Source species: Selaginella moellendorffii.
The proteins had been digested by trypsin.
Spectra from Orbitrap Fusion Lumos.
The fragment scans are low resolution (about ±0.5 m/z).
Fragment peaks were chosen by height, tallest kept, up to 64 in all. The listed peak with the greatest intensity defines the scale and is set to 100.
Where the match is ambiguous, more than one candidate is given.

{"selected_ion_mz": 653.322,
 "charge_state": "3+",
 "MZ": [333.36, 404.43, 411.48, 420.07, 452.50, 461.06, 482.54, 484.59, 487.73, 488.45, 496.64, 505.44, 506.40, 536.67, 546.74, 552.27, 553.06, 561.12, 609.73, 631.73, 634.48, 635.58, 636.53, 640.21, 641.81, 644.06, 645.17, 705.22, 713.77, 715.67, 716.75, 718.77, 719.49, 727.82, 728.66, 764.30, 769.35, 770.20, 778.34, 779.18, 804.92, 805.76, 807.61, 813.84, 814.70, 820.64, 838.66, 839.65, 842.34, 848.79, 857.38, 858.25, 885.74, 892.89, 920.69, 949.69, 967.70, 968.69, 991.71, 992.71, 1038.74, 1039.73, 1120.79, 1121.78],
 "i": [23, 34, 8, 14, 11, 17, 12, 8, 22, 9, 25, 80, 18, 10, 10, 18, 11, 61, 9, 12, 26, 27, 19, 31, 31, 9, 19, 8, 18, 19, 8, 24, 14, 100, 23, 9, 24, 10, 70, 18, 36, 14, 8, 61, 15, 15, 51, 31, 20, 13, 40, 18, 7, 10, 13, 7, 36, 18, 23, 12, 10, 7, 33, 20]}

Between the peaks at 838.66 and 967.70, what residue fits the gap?
Here the gap is 129.04, a match for glutamate (E) with its residue mass of 129.04.

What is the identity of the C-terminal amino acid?
Arginine, R.

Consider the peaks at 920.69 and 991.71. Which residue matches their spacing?
Measured gap 71.02 versus residue mass 71.04: a match to alanine (A).

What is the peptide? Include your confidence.
* GADAHALGNLAEWFTASAR (99%)

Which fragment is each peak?
333.36 -> y3, 404.43 -> y4, 420.07 -> y7²⁺, 461.06 -> b10²⁺, 484.59 -> y8²⁺, 488.45 -> y5-NH3, 496.64 -> b11²⁺, 505.44 -> y5, 506.40 -> y5 13C, 561.12 -> b12²⁺, 634.48 -> y6-H2O or y18³⁺, 645.17 -> b13-H2O²⁺, 718.77 -> y13²⁺ or b14-H2O²⁺, 727.82 -> b14²⁺, 778.34 -> b15²⁺, 807.61 -> b9, 813.84 -> b16²⁺, 820.64 -> y7-H2O, 838.66 -> y7, 839.65 -> y7 13C, 857.38 -> b17²⁺, 892.89 -> b18²⁺, 920.69 -> b10, 949.69 -> y8-H2O, 967.70 -> y8, 968.69 -> y8 13C, 991.71 -> b11, 992.71 -> b11 13C, 1038.74 -> y9, 1039.73 -> y9 13C, 1120.79 -> b12, 1121.78 -> b12 13C

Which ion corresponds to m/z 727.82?
m/z 727.82 is b14²⁺: the first 14 residues (GADAHALGNLAEWF), charge 2+.

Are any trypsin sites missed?
Missed sites: 0.

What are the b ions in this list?
b9, b10, b11, b12, b14, b15, b16, b17 and b18.